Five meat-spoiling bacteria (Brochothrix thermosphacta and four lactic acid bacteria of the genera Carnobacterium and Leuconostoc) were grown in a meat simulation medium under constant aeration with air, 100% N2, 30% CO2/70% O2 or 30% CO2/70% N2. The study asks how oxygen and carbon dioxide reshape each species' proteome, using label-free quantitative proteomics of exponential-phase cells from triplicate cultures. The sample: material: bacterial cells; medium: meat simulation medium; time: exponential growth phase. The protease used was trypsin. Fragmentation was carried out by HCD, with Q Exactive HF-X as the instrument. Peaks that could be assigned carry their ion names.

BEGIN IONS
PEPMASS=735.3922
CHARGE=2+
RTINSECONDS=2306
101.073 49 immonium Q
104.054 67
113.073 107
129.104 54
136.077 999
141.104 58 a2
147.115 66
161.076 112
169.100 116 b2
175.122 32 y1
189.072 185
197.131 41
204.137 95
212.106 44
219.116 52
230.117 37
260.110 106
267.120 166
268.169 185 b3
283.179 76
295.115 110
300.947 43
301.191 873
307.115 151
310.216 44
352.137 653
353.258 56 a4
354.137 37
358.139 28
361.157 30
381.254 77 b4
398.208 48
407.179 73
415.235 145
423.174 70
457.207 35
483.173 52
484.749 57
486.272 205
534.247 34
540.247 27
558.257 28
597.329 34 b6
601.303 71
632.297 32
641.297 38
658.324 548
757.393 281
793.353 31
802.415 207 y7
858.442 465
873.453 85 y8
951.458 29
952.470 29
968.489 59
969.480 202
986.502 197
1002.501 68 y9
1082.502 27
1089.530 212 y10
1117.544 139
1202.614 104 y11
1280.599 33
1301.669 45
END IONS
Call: APVISEAPQSVTDR (good)
Chemical formula: C62H104N18O23
Calculated monoisotopic mass: 1468.7522 Da
Precursor error: +12.0 ppm
Share of listed intensity explained: 15%
Protein's organism: Leuconostoc gasicomitatum
Measured neutral mass: 1468.770 Da
Residues whose order the peaks leave open: A1-P2, P8-D13
Apparently also in the isolation window: GMYMQTVGDANPGK [z=2] - 147.115 y1 | 189.072 b2 | 204.137 y2 | 301.191 y3 | 352.137 b3 | 415.235 y4 | 486.272 y5 | 601.303 y6 | 658.324 y7 | 757.393 y8 | 858.442 y9 | 986.502 y10 | 1117.544 y11